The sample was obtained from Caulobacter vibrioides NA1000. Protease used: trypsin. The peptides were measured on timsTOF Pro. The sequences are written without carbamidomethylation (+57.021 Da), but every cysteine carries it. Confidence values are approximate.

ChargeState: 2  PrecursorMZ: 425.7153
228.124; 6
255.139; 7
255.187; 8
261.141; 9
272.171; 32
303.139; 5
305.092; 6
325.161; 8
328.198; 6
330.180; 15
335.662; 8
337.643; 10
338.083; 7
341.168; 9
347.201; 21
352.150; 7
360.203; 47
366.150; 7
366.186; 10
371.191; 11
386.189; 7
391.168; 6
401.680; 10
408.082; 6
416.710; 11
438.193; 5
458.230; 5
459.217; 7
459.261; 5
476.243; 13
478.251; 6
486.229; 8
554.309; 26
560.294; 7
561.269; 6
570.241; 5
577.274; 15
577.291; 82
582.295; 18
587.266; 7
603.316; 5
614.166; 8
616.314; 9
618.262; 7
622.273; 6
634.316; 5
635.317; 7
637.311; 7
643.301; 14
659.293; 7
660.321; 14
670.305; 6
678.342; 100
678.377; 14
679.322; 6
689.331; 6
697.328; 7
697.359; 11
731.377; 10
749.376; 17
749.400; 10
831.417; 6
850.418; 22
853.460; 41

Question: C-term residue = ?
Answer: R (arginine).

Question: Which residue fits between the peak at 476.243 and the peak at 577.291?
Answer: Subtraction gives 101.048, which matches the residue mass of threonine (T) (101.048).

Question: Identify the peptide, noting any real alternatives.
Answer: TATTEATR (firm, 99%)

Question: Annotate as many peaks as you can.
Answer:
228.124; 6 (unassigned)
255.139; 7 (unassigned)
255.187; 8 (unassigned)
261.141; 9 (unassigned)
272.171; 32 (unassigned)
303.139; 5 (unassigned)
305.092; 6 (unassigned)
325.161; 8 (unassigned)
328.198; 6 (unassigned)
330.180; 15 (unassigned)
335.662; 8 (unassigned)
337.643; 10 (unassigned)
338.083; 7 (unassigned)
341.168; 9 (unassigned)
347.201; 21 (y3)
352.150; 7 (unassigned)
360.203; 47 (unassigned)
366.150; 7 (unassigned)
366.186; 10 (y7-18^2)
371.191; 11 (unassigned)
386.189; 7 (unassigned)
391.168; 6 (unassigned)
401.680; 10 (unassigned)
408.082; 6 (unassigned)
416.710; 11 (precursor-18^2)
438.193; 5 (unassigned)
458.230; 5 (y4-18)
459.217; 7 (y4-17)
459.261; 5 (unassigned)
476.243; 13 (y4)
478.251; 6 (unassigned)
486.229; 8 (unassigned)
554.309; 26 (unassigned)
560.294; 7 (unassigned)
561.269; 6 (unassigned)
570.241; 5 (unassigned)
577.274; 15 (unassigned)
577.291; 82 (y5)
582.295; 18 (unassigned)
587.266; 7 (unassigned)
603.316; 5 (unassigned)
614.166; 8 (unassigned)
616.314; 9 (unassigned)
618.262; 7 (unassigned)
622.273; 6 (unassigned)
634.316; 5 (unassigned)
635.317; 7 (unassigned)
637.311; 7 (unassigned)
643.301; 14 (unassigned)
659.293; 7 (unassigned)
660.321; 14 (y6-18)
670.305; 6 (unassigned)
678.342; 100 (y6)
678.377; 14 (unassigned)
679.322; 6 (unassigned)
689.331; 6 (unassigned)
697.328; 7 (unassigned)
697.359; 11 (unassigned)
731.377; 10 (unassigned)
749.376; 17 (y7)
749.400; 10 (unassigned)
831.417; 6 (unassigned)
850.418; 22 (precursor)
853.460; 41 (unassigned)

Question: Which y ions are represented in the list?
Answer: y3, y4, y5, y6 and y7.

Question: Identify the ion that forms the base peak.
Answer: The peak at m/z 678.342 belongs to y6, i.e. the last 6 residues (TTEATR), charge 1+.

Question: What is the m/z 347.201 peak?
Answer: At m/z 347.201 the ion is y3, which denotes the last 3 residues (ATR), charge 1+.